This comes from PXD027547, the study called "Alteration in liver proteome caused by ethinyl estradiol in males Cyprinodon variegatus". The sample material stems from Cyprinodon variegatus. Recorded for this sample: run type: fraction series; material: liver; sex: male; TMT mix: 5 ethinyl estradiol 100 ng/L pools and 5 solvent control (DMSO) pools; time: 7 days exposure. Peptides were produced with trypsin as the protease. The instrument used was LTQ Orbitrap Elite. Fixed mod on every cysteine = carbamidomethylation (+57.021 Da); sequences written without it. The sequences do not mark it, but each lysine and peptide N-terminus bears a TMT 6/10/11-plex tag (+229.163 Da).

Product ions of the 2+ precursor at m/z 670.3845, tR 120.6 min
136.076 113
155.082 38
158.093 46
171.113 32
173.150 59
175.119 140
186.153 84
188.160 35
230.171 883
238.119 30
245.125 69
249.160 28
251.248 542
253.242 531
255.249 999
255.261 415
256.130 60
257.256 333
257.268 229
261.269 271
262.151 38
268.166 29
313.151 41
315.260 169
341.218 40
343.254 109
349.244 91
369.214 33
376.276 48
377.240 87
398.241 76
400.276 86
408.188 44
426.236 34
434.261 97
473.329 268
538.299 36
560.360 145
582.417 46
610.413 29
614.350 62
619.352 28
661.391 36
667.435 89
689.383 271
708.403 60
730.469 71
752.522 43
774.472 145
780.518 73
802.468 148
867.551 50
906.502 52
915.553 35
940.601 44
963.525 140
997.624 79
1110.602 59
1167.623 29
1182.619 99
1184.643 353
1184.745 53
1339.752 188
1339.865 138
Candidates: {"FGPTGILYSR": "99%"}
Modified residues: only the fixed ones
Molecular formula: C60[13C]4H99N14[15N]O16
Monoisotopic mass: 1338.7499 Da
Observed mass: 1338.754 Da
Ion assignments: 175.119 -> y1+ | 262.151 -> y2+ | 538.299 -> y4+ | 708.403 -> y6+ | 906.502 -> y8+ | 963.525 -> y9+ | 377.240 -> b1+ | 434.261 -> b2+ | 689.383 -> b5+ | 802.468 -> b6+ | 915.553 -> b7+ | 158.093 -> y1-NH3+ | 245.125 -> y2-NH3+ | 408.188 -> y3-NH3+ | 614.350 -> b4-H2O+ | 349.244 -> a1+ | 661.391 -> a5+ | 774.472 -> a6+ | 1339.752 -> precursor+ | 136.076 -> imm(Y) | 230.171 -> intact tag